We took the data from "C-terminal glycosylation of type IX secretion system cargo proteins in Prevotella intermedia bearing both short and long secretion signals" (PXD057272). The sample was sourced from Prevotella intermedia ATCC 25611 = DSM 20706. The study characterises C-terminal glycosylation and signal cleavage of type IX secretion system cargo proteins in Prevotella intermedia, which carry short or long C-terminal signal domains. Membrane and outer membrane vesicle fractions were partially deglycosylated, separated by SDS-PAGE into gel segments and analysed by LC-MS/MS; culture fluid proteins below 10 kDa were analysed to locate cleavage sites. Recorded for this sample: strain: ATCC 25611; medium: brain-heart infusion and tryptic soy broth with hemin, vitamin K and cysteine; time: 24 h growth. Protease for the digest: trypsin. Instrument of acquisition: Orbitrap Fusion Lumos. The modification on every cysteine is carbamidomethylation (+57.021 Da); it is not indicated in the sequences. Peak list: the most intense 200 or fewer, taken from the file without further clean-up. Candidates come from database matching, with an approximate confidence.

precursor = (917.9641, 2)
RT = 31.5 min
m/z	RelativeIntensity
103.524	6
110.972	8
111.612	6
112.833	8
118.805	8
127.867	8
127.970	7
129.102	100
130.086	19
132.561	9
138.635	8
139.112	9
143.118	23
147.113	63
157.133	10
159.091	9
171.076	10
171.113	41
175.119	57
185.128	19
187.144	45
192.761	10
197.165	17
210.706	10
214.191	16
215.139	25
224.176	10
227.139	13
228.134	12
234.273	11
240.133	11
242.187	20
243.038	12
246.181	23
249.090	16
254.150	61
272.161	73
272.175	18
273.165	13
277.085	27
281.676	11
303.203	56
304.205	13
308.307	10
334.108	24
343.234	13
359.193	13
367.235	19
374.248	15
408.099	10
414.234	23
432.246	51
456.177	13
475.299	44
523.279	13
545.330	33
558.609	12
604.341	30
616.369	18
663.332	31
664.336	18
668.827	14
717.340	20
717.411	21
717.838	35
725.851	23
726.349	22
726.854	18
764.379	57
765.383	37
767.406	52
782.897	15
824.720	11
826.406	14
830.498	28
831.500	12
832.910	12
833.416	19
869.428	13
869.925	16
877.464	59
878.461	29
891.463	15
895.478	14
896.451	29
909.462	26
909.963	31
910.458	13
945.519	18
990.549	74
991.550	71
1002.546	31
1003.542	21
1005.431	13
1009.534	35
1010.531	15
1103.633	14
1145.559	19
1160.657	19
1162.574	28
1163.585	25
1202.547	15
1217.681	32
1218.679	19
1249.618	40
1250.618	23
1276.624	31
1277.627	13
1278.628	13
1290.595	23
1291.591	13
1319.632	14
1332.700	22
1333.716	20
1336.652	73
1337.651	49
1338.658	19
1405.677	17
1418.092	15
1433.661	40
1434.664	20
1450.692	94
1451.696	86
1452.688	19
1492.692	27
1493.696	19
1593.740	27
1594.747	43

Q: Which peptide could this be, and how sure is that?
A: {"KITSENCGDLTAIEGVK": "99%"}

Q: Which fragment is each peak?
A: 129.102 = y1-H2O; 147.113 = y1; 303.203 = y3; 432.246 = y4; 1594.747 = y15 isotope; 545.330 = y5; 1276.624 = y12; 1002.546 = y10; 909.963 = prec-NH3 2+ isotope; 1162.574 = y11; 830.498 = y8; 1593.740 = y15; 1492.692 = y14; 909.462 = prec-NH3 2+; 1163.585 = y11 isotope; 414.234 = y4-H2O; 246.181 = y2; 1290.595 = b12; 1003.542 = y10 isotope; 717.411 = y7; 242.187 = b2; 1493.696 = y14 isotope; 1145.559 = y11-NH3; 130.086 = y1-NH3; 616.369 = y6; 945.519 = y9; 1405.677 = y13; 214.191 = a2; 1202.547 = b11-NH3; 1278.628 = y12 2nd isotope; 1291.591 = b12 isotope; 1005.431 = b9; 1277.627 = y12 isotope; 304.205 = y3 isotope; 910.458 = prec-NH3 2+ 2nd isotope; 343.234 = b3; 831.500 = y8 isotope; 224.176 = b2-H2O